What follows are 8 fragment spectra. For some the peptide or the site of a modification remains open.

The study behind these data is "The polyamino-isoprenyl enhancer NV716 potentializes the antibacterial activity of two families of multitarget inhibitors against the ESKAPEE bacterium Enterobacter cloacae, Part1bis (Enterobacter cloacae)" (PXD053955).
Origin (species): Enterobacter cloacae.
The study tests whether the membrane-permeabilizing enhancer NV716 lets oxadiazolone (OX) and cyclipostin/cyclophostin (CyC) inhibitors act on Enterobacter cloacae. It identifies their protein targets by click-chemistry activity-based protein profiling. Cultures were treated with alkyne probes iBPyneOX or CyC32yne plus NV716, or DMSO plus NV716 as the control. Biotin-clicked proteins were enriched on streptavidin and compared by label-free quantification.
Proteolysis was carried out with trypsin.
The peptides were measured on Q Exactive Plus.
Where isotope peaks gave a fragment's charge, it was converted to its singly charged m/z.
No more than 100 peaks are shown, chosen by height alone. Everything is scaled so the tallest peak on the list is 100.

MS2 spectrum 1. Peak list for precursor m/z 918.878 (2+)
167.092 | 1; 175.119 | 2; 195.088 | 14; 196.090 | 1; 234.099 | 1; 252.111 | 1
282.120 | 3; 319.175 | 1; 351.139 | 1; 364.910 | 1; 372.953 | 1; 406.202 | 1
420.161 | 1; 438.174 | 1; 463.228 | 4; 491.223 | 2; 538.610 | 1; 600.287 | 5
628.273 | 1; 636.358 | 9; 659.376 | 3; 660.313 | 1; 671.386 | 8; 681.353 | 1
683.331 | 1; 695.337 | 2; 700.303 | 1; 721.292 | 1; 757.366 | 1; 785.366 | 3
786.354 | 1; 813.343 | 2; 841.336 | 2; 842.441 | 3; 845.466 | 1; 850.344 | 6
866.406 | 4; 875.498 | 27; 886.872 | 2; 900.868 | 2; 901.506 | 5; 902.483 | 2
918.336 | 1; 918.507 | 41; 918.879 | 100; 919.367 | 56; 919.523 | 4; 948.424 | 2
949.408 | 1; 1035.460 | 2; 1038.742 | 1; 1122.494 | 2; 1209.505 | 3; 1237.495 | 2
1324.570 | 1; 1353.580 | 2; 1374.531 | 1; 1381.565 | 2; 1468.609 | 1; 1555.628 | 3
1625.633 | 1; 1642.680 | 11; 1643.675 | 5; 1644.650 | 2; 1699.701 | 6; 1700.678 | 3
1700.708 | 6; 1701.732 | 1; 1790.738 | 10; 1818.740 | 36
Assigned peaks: 918.88 is p(2+) | 919.37 is p(2+)+i | 195.09 is b2 | 1642.68 is y17 | 1700.71 is y18+i | 850.34 is y18(2+) | 1699.70 is y18 | 600.29 is y6 | 1643.68 is y17+i | 463.23 is y5 | 785.37 is y8 | 1209.51 is y12 | 1555.63 is y16 | 282.12 is b3 | 1700.68 is y18+i | 1035.46 is y10 | 1237.50 is b13 | 948.42 is y9 | 1644.65 is b18-H2O | 841.34 is y18-H2O(2+) | 1122.49 is y11 | 175.12 is y1 | 1381.57 is y14 | 813.34 is y17-NH3(2+) | 351.14 is b4-H2O | 406.20 is y4 | 1468.61 is y15 | 196.09 is b2+i | 1324.57 is y13 | 1701.73 is y18+2i | 167.09 is a2 | 438.17 is b5-H2O | 1374.53 is b14 | 1625.63 is y17-NH3 | 319.18 is y3
Suggested sequence: HGSSSGS(fo)SSSYGQHGSGSR
Assignment confidence: leaning, 70%
Next best: HGSSSGSS(fo)SSYGQHGSGSR (doubtful, 15%)
Localization is not certain.
Source protein: Hornerin (HRNR, Q86YZ3); Observed mass: 1835.741 Da

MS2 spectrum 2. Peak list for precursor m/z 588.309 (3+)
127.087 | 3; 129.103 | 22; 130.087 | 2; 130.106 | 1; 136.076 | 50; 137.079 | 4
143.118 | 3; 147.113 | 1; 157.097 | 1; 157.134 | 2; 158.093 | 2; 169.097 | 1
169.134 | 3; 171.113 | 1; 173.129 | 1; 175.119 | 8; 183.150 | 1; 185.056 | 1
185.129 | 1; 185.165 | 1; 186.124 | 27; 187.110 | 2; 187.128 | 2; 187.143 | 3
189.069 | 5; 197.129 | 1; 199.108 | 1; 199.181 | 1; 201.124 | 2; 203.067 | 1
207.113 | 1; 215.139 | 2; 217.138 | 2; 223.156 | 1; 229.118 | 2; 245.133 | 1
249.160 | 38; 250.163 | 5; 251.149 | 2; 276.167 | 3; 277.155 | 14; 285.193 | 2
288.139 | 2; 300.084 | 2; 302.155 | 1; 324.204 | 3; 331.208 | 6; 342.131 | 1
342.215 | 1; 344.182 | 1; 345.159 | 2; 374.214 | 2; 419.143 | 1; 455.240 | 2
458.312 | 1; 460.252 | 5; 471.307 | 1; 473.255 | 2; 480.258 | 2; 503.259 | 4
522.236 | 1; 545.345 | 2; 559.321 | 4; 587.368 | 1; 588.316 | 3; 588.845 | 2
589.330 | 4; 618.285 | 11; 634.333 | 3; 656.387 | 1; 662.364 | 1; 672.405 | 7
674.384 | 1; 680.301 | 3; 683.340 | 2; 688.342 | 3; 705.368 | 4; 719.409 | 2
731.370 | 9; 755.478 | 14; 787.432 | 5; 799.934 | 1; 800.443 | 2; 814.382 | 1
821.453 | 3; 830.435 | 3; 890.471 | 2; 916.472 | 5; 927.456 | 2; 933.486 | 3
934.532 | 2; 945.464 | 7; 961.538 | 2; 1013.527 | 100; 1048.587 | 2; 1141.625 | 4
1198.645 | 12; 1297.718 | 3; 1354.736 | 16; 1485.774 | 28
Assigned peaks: 618.29 is y6 | 731.37 is y7 | 175.12 is y1 | 945.46 is y9 | 503.26 is y5 | 705.37 is b6 | 830.44 is y8 | 688.34 is b6-NH3 | 634.33 is b5 | 933.49 is b8 | 588.32 is p(3+) | 251.15 is b2 | 374.21 is y4 | 800.44 is b7-H2O | 927.46 is y9-H2O | 158.09 is y1-NH3 | 344.18 is b6-H2O(2+) | 223.16 is a2
Suggested sequence: HLPDK(carb)AIDVIDEAGAR
Assignment confidence: fairly confident, 85%
Calculated mass: 1761.9010 Da; Observed mass: 1761.905 Da
Likely interfering peptide: YLMGVGKPEDLVEGVR, 3+, precursor 587.98. Ions: 277.16 is b2 | 331.21 is y3 | 460.25 is y4 | 559.32 is y5 | 672.41 is y6 | 787.43 is y7 | 916.47 is y8 | 1013.53 is y9 | 1141.63 is y10 | 1198.65 is y11 | 1297.72 is y12 | 1354.74 is y13 | 1485.77 is y14

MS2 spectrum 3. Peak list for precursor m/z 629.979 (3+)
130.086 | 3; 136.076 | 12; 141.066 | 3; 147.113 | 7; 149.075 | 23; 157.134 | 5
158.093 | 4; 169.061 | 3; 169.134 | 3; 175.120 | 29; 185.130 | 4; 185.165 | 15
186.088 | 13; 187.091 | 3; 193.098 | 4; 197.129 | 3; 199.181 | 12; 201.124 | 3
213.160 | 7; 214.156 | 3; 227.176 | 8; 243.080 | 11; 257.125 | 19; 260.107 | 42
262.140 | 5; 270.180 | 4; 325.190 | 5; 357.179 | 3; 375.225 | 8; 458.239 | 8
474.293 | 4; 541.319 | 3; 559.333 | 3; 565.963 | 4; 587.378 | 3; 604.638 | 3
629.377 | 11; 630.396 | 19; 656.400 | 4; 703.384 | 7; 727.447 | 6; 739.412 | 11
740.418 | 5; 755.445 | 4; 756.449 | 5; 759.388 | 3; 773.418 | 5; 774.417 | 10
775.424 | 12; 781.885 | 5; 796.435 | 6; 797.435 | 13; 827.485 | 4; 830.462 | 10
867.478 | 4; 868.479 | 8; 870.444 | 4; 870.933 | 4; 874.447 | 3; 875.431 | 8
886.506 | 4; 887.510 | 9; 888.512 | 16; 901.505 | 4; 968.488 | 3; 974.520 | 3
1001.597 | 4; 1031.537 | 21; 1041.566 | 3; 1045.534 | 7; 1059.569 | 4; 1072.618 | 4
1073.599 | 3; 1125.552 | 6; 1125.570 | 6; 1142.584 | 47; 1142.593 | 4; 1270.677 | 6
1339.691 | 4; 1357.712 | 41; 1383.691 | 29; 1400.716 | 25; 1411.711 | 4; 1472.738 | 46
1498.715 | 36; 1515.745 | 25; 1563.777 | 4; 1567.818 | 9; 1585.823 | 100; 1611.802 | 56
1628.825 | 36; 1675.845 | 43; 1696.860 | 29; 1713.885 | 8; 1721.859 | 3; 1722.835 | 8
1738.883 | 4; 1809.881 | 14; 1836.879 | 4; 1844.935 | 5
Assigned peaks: 1611.80 is y13-NH3 | 1142.58 is y9 | 260.11 is b2 | 1498.72 is y12-NH3 | 1628.83 is y13 | 1383.69 is y11-NH3 | 175.12 is y1 | 1400.72 is y11 | 1515.75 is y12 | 243.08 is b2-NH3 | 1045.53 is y8 | 1125.55 is y9-NH3 | 158.09 is y1-NH3 | 1738.88 is y14-H2O | 357.18 is int. QID | 541.32 is y4-H2O | 559.33 is y4
Suggested sequence: MQIDSK(carb)PEELDRLDR
Assignment confidence: leaning, 75%
Observed mass: 1886.915 Da

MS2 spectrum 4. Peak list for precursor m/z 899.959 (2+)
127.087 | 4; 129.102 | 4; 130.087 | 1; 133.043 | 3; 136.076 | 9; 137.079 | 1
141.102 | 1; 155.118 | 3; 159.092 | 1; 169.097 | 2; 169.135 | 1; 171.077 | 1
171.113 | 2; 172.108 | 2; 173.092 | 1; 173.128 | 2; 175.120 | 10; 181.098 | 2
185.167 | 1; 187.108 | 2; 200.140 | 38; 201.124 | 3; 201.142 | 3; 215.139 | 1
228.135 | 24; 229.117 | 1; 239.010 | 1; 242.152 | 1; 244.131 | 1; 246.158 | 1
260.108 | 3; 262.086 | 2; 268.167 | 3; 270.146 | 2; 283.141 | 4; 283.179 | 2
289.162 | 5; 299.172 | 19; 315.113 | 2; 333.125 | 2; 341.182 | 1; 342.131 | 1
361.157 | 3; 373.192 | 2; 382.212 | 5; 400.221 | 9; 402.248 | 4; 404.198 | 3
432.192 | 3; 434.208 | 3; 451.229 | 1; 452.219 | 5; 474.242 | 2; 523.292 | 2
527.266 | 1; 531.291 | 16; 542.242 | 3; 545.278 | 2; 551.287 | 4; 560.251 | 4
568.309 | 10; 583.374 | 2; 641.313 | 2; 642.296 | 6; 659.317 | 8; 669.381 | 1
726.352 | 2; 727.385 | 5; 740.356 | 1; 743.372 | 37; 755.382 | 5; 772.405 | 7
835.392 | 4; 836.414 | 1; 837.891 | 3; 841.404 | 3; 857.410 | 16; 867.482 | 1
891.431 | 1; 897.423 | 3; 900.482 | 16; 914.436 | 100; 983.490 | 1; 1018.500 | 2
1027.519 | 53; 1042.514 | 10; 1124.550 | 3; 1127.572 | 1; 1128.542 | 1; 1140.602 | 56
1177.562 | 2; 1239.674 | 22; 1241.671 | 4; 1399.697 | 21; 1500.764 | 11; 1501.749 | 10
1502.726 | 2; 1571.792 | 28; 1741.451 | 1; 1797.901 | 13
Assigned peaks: 914.44 is y8 | 1140.60 is y10 | 1027.52 is y9 | 200.14 is a2 | 743.37 is y6 | 1571.79 is y14 | 228.14 is b2 | 1239.67 is y11 | 1399.70 is y12 | 299.17 is b3 | 531.29 is y4 | 857.41 is y7 | 1500.76 is y13 | 175.12 is y1 | 1501.75 is y13+i | 400.22 is b4 | 659.32 is b6 | 772.41 is b7 | 382.21 is b4-H2O | 289.16 is y2 | 402.25 is y3 | 560.25 is b5 | 542.24 is b5-H2O | 432.19 is int. ATC(cam)V | 260.11 is int. C(cam)V | 361.16 is int. TC(cam)V | 201.14 is a2+i | 133.04 is imm(C(cam)) | 641.31 is b6-H2O | 373.19 is int. C(cam)VL | 474.24 is int. TC(cam)VL | 171.11 is int. LG | 333.13 is int. ATC(cam) | 315.11 is int. ATC(cam)-H2O | 262.09 is int. TC(cam) | 173.09 is int. AT | 867.48 is b8-H2O | 342.13 is int. PDE
Suggested sequence: (cam)-GIATC(cam)VLLGNPDEINR
Assignment confidence: tentative, 50%
Observed mass: 1797.903 Da

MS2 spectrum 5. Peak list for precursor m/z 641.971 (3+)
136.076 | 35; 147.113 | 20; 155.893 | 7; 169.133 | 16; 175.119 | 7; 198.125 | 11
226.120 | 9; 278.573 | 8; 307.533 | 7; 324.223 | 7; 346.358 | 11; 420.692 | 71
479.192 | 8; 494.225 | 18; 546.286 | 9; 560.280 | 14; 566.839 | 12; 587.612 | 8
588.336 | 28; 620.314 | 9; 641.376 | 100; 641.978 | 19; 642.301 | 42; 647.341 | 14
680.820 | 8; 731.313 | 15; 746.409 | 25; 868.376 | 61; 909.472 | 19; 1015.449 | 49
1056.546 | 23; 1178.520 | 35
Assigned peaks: 868.38 is b8 | 1015.45 is b9 | 136.08 is imm(Y) | 1178.52 is b10 | 746.41 is y7 | 1056.55 is y9 | 147.11 is y1 | 909.47 is y8 | 641.98 is p(3+) | 731.31 is b7 | 647.34 is y6 | 546.29 is y5 | 680.82 is b12-H2O(2+)
Suggested sequence: (cam)-YGAHGTSHFYVTQEAAK
Assignment confidence: doubtful, 35%
Observed mass: 1922.891 Da

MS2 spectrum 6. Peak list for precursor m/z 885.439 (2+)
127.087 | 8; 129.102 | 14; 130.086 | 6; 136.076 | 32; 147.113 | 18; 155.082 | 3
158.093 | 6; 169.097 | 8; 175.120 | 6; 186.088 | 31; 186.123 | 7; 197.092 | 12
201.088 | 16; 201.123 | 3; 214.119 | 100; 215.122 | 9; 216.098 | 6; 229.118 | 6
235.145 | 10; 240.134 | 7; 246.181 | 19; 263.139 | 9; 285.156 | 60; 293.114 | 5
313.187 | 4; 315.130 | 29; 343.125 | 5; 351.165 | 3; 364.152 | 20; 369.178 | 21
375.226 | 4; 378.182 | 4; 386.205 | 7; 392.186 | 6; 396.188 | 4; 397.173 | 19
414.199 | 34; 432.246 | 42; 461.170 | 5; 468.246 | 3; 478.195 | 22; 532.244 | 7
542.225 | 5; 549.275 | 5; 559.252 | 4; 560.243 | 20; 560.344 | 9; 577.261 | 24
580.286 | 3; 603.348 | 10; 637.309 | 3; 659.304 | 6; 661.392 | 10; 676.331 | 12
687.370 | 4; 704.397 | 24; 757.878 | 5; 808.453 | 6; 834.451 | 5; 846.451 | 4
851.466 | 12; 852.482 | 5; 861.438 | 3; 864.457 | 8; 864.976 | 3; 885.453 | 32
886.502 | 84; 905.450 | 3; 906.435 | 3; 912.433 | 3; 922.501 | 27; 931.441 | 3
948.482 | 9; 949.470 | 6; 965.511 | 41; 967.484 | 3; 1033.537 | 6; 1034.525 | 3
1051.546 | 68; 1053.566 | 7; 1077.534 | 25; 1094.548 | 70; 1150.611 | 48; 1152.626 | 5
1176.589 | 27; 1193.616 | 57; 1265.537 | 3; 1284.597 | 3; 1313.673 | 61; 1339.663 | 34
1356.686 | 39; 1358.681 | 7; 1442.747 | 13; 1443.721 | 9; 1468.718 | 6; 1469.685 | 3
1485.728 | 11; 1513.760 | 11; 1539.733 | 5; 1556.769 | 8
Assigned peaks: 214.12 is b2 | 1094.55 is y9 | 285.16 is b3 | 1193.62 is y10 | 432.25 is y4 | 965.51 is y8 | 1356.69 is y11 | 414.20 is b4 | 1339.66 is y11-NH3 | 885.45 is p(2+) | 136.08 is imm(Y) | 186.09 is int. NA | 315.13 is int. NAE | 1176.59 is y10-NH3 | 1077.53 is y9-NH3 | 704.40 is y6 | 577.26 is b5 | 478.20 is int. NAEY | 364.15 is int. AEY | 560.24 is b5-NH3 | 397.17 is b4-NH3 | 246.18 is y2 | 147.11 is y1 | 201.09 is int. AE | 129.10 is y1-H2O | 676.33 is b6 | 197.09 is b2-NH3 | 851.47 is y7 | 1485.73 is y12 | 235.15 is int. YV-CO | 603.35 is y5 | 263.14 is int. YV | 215.12 is b2+i | 948.48 is y8-NH3 | 1556.77 is y13 | 386.21 is a4 | 186.12 is a2 | 130.09 is y1-NH3 | 158.09 is int. NA-CO | 949.47 is y8-NH3+i | 392.19 is int. EYV | 659.30 is b6-NH3 | 229.12 is int. VE | 549.28 is a5 | 293.11 is int. EY | 1539.73 is y13-NH3 | 852.48 is y7+i | 687.37 is y6-NH3 | 375.23 is y3 | 396.19 is b4-H2O | 559.25 is b5-H2O | 201.12 is int. VE-CO
Suggested sequence: VNAEYVENFTK(carb)GEVK
Assignment confidence: fairly confident, 90%
Calculated mass: 1768.8632 Da; Source protein: ATP synthase subunit alpha (atpA, A0A330GMN2); Observed mass: 1768.863 Da

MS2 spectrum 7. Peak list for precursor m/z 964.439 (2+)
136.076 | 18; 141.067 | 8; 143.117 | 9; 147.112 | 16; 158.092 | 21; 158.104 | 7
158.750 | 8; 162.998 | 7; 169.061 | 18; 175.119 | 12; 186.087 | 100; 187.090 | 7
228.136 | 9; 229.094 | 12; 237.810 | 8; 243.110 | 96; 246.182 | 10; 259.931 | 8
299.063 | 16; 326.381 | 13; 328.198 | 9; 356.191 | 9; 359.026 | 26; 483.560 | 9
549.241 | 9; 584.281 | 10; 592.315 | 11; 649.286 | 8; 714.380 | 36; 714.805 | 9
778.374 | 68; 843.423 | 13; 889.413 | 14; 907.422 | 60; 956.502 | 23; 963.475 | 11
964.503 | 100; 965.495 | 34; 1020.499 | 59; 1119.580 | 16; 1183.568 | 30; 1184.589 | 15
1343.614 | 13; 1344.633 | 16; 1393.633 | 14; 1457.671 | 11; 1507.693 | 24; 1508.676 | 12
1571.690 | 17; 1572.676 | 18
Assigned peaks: 186.09 is b2 | 243.11 is b3 | 778.37 is y7 | 907.42 is y8 | 1020.50 is y9 | 714.38 is y7-CH4SO | 1183.57 is y10 | 1507.69 is y13-CH4SO | 956.50 is y9-CH4SO | 158.09 is a2 | 1572.68 is y13+i | 136.08 is imm(Y) | 169.06 is b2-NH3 | 1571.69 is y13 | 1344.63 is y11+i | 1119.58 is y10-CH4SO | 147.11 is y1 | 1184.59 is y10+i | 1393.63 is y12-CH4SO | 889.41 is y8-H2O | 1343.61 is y11 | 843.42 is y8-CH4SO | 229.09 is int. NN | 1508.68 is y13-CH4SO+i | 592.32 is y5 | 584.28 is b6 | 246.18 is y2 | 356.19 is b4 | 328.20 is a4 | 228.14 is int. IN | 187.09 is b2+i
Suggested sequence: NAGINNC(cam)YLEGEM(ox)AQVK with an M+1 precursor
Assignment confidence: confident, 99%
Calculated mass: 1925.8611 Da; Source protein: ATP-dependent RNA helicase SrmB (srmB, A0A7H8UE11); Observed mass: 1926.863 Da (M+1 peak)

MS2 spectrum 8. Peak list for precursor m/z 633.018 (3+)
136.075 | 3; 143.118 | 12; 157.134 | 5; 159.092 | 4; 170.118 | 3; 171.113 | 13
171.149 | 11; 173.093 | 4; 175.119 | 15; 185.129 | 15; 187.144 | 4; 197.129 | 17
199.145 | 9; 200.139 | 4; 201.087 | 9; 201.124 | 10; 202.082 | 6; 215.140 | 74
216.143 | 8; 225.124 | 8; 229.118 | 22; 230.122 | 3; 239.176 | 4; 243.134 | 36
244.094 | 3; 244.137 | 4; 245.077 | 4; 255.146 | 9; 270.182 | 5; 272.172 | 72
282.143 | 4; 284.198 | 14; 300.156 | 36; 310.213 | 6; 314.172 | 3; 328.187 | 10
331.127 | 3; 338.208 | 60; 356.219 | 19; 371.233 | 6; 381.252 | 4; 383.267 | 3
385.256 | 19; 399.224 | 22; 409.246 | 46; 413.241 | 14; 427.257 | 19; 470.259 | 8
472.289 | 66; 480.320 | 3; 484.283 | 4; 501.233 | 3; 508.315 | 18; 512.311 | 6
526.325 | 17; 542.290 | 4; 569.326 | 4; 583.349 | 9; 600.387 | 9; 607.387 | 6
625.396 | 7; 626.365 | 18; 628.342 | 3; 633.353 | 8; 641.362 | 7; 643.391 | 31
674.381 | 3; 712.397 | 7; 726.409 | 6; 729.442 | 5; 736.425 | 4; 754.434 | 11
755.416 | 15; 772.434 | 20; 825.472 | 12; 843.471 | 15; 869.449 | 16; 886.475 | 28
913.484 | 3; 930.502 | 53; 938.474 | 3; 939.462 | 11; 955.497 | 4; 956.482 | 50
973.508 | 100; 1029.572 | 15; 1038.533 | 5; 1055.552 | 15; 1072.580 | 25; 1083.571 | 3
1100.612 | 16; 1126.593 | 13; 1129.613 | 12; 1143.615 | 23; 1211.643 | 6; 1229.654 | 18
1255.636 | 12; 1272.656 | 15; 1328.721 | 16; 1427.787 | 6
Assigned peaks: -
Suggested sequence: unidentified
Observed mass: 1896.032 Da